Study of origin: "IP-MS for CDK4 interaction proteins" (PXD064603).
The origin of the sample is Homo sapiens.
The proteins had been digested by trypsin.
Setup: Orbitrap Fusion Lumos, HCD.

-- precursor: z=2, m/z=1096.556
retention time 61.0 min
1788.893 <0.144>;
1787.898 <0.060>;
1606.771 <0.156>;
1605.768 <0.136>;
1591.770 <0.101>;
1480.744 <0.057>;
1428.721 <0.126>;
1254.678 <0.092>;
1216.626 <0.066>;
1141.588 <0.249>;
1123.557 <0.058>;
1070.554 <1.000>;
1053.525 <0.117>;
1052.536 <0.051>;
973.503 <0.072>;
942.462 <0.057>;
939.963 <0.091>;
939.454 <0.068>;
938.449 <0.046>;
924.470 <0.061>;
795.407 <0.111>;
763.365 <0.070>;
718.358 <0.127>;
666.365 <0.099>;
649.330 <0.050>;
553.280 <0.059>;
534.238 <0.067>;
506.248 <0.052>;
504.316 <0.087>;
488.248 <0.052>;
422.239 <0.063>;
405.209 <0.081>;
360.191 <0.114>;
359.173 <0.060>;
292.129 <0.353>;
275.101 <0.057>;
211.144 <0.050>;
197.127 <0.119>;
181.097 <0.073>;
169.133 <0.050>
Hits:
1. YQLPVYC(pam)LAPPINMIEEK, probability 90%
Calculated monoisotopic mass: 2191.1057 Da
Matched intensity: 72%
Bonds covered: 11 of 17
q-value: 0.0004
Species: Homo sapiens
Neutral mass: 2191.097 Da
Marked peaks: y5 649.330 | y6 763.365 | y8 973.503 | y9 1070.554 | y10 1141.588 | y11 1254.678 | y12 1428.721 | y13 1591.770 | b2 292.129 | b3 405.209 | b7 938.449 | b15 1787.898 | y9-H2O 1052.536 | y9-NH3 1053.525 | b2-NH3 275.101 | PV-CO internal 169.133 | PV internal 197.127 | LP internal 211.144 | C(pam)LA internal 359.173 | PVY internal 360.191 | PPIN internal 422.239 | PVYC(pam) internal 534.238 | PPINM internal 553.280 | PPINMI internal 666.365 | PVYC(pam)LA internal 718.358